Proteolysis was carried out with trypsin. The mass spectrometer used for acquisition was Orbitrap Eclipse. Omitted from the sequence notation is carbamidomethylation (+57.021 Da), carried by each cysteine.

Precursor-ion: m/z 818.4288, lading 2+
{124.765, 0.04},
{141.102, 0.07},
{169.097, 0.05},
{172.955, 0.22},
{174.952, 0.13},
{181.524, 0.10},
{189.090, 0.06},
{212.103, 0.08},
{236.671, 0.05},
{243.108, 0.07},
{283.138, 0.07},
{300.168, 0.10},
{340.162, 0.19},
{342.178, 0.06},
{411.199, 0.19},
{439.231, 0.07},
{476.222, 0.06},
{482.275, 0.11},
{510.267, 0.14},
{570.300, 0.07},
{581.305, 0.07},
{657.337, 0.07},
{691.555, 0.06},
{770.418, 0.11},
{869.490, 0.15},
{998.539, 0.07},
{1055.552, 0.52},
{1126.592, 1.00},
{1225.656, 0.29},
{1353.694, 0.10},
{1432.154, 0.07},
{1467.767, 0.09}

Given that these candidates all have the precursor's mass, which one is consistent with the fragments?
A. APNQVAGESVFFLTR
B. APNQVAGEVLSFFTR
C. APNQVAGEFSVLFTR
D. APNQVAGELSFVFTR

B, i.e. APNQVAGEVLSFFTR. Matches among the b and y ions: 12 for A, 14 for B, 12 for C and 12 for D.

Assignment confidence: 0.99
Assignments: 570.300 y4, 657.337 y5, 770.418 y6, 869.490 y7, 998.539 y8, 1055.552 y9, 1126.592 y10, 1225.656 y11, 1467.767 y13, 169.097 b2, 283.138 b3, 411.199 b4, 510.267 b5, 581.305 b6, 141.102 a2, 482.275 a5, 212.103 PN internal, 243.108 NQ internal, 340.162 PNQ internal, 342.178 NQV internal, 439.231 PNQV internal